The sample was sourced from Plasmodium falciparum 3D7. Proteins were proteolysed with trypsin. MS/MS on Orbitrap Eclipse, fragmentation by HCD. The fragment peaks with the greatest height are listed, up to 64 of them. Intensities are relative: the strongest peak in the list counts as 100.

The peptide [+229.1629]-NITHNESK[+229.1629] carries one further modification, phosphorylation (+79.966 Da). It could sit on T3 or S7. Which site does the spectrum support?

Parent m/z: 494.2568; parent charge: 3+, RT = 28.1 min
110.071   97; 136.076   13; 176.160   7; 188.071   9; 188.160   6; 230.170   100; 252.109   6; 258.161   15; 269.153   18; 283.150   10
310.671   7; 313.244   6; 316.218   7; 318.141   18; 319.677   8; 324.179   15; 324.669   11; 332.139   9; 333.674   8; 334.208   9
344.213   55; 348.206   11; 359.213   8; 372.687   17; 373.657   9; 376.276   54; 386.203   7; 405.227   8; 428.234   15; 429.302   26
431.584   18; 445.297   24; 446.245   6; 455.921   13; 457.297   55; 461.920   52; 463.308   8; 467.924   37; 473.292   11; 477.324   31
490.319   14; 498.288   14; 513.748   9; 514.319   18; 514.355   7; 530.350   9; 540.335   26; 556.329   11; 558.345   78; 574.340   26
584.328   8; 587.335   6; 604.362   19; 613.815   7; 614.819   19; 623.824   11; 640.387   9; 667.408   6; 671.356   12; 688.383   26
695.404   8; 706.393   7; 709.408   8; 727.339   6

The modification resides on S7; written in full, [+229.1629]-NITHNES[+79.9663]K[+229.1629]. The modification must be on S7, not on T3, to fit b4^2+ at 348.206, b5^2+ at 405.227 and b3 at 558.345.

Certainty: 0.99
Peak assignments:
230.170	cleaved tag
110.071	immonium H
558.345	b3
457.297	b2
344.213	b1
376.276	y1
540.335	b3-H2O
429.302	a2
688.383	y4-H3PO4
574.340	y3-H3PO4
445.297	y2-H3PO4
348.206	b4^2+
530.350	a3
405.227	b5^2+
695.404	b4
316.218	a1
252.109	internal-HN
667.408	a4